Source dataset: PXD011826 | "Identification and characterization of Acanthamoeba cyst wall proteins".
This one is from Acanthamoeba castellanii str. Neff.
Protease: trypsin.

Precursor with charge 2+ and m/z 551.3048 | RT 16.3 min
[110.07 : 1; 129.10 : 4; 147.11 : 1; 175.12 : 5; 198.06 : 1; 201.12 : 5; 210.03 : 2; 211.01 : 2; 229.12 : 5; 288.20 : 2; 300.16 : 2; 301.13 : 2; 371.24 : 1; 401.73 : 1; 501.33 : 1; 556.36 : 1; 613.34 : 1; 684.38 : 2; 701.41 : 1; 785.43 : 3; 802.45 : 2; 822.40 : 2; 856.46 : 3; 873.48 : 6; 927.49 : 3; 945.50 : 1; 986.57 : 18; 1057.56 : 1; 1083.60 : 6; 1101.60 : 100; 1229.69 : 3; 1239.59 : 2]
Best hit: DLATAEAVRR [99%]
Modifications: none | Chemical formula: C45H80N16O16 | Error: +1.1 ppm | Share of listed intensity explained: 83% | Bonds covered: 6 of 9 | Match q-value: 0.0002 | Observed mass: 1100.595 Da | Residues the ladder does not order: A5-E6, A7-R9
Matched peaks: 175.12 y1+, 201.12 a2+, 229.12 b2+, 300.16 b3+, 401.73 y7++, 501.33 y4+, 613.34 y5-NH3+, 684.38 y6-NH3+, 701.41 y6+, 785.43 y7-NH3+, 802.45 y7+, 856.46 y8-NH3+, 873.48 y8+, 927.49 b9+, 986.57 y9+, 1101.60 prec+